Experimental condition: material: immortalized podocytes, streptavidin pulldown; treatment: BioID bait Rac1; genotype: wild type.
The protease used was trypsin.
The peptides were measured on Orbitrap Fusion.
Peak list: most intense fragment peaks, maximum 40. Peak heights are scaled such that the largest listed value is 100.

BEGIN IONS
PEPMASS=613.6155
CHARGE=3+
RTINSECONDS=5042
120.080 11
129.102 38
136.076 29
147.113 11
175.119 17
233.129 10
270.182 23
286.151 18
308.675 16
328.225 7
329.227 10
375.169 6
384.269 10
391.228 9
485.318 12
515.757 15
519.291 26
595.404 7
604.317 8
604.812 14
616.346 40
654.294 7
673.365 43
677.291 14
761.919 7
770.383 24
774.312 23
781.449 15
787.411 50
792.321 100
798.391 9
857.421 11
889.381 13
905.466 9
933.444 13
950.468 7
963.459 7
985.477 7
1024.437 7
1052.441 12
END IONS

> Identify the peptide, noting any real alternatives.
ERDFEDPYNGPGSSLR [confident]

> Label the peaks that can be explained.
ion	m/z
immonium F	120.080
immonium Y	136.076
y1	175.119
b2	286.151
y6(2+)	308.675
internal PYN	375.169
y10-17(2+)	515.757
y5	519.291
y6	616.346
y7	673.365
b5	677.291
y8-17	770.383
b6-18	774.312
y8	787.411
b6	792.321
b7	889.381
y9-17	933.444
y9	950.468
a8	1024.437
b8	1052.441

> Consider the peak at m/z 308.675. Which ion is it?
That peak, m/z 308.675, is y6(2+): the last 6 residues (PGSSLR), charge 2+.

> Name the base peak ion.
The ion b6 gives the peak at m/z 792.321; it corresponds to the first 6 residues (ERDFED), charge 1+.

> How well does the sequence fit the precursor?
+0.9 ppm, based on a calculated m/z of 613.6150.